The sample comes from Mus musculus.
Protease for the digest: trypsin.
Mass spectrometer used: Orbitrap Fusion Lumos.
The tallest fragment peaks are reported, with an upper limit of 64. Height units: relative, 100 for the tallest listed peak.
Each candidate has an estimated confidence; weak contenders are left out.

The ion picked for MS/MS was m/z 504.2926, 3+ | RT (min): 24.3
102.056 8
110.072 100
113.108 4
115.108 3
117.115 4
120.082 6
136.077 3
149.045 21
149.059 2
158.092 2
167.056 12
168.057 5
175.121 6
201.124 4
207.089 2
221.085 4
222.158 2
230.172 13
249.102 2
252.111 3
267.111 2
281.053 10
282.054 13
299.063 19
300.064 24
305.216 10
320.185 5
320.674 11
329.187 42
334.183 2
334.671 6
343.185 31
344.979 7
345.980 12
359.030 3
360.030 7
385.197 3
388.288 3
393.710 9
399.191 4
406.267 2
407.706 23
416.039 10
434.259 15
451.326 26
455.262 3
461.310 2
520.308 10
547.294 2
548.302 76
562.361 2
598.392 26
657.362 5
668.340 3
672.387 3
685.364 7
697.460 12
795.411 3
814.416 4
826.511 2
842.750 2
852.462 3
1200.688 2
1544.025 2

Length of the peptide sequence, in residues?
7 residues long.

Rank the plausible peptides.
[TMTpro]-ENHEVFK[TMTpro] (confidence 0.99)

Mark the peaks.
102.056  Imm-E
110.072  Imm-H
120.082  Imm-F
249.102  HE-H2O internal
252.111  NH internal
267.111  HE internal
305.216  tag ion
334.183  b3-H2O^2
334.671  b3-NH3^2
343.185  b3^2
399.191  b4-NH3^2
406.267  a1
407.706  b4^2
434.259  b1
451.326  y1
520.308  a2
548.302  b2
598.392  y2
657.362  a3
668.340  b3-NH3
685.364  b3
697.460  y3
826.511  y4

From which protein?
Rho GTPase-activating protein 35 (Arhgap35, Q91YM2), residues 1367 to 1373.

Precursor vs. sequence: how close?
From the calculated m/z, 504.2885, an error of +8.1 ppm follows.

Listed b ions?
b1, b2, b3 and b4.

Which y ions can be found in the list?
y1, y2, y3 and y4.